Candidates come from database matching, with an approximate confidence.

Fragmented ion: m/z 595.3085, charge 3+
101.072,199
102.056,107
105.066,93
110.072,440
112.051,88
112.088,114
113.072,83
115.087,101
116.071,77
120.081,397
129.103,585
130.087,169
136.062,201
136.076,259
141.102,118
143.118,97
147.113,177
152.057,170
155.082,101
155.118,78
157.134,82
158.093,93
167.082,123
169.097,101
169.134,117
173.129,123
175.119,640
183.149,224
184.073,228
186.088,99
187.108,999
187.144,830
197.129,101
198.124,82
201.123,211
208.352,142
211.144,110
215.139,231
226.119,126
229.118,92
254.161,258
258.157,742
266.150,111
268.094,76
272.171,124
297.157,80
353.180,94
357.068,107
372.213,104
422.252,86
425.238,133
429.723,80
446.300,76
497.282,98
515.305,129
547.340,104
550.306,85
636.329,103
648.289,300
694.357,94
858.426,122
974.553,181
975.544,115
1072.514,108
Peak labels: 187.11 [y2 +PA] | 254.16 [b2 +RP] | 648.29 [b6] | 858.43 [b8 +PL] | 429.72 [b8 2+] | 1072.51 [b10 +VD] | 169.10 [y2-H2O] | 422.25 [b4-H3PO4] | 550.31 [b6-H3PO4] | 974.55 [b10-H3PO4] | 101.07 [Imm-Q] | 112.09 [Imm-R-NH3]
Matches:
- RPS[Phospho]VGAPLVDIQGGVAPA | 0.80

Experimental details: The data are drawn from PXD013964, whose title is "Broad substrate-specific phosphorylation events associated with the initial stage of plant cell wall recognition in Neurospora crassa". Sampled organism(s): Neurospora crassa. Digestion enzyme: trypsin. Note that the instrument was Q Exactive.